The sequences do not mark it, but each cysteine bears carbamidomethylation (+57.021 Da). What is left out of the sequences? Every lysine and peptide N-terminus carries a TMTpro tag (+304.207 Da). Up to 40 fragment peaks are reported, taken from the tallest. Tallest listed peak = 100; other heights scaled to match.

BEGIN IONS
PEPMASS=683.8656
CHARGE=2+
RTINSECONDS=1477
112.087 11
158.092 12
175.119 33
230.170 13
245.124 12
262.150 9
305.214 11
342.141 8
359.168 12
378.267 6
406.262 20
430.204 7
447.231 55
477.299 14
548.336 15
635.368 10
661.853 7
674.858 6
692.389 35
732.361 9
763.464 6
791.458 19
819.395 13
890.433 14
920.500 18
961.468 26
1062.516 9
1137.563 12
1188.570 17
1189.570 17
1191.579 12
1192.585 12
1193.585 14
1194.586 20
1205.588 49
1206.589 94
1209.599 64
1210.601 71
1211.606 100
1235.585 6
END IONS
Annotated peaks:
112.087: Imm-R-NH3
158.092: y1-NH3
175.119: y1
245.124: y2-NH3
262.150: y2
305.214: intact tag
359.168: y3-NH3
378.267: a1
406.262: b1
430.204: y4-NH3
447.231: y4
477.299: b2
548.336: b3
635.368: b4
674.858: p-H2O++
692.389: b5
732.361: y7
763.464: a6
791.458: b6
819.395: y8
890.433: y9
920.500: b7
961.468: y10
Possible identities:
* TAASGVEANSR 0.99
Modifications: only the fixed ones
Monoisotopic mass: 1365.7173 Da
Explained intensity: 42%
Bonds covered: 9 of 10
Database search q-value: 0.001
Source protein: PDZ and LIM domain protein 1 (PDLIM1, O00151)
Location: 167-177
Organism: Homo sapiens
Measured neutral mass: 1365.717 Da

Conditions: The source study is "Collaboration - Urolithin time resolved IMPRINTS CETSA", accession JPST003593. This sample is of Homo sapiens origin. Conditions of this sample: strain: HEK293; material: cells; fraction: 2. Protease: trypsin. Setup: Q Exactive, HCD.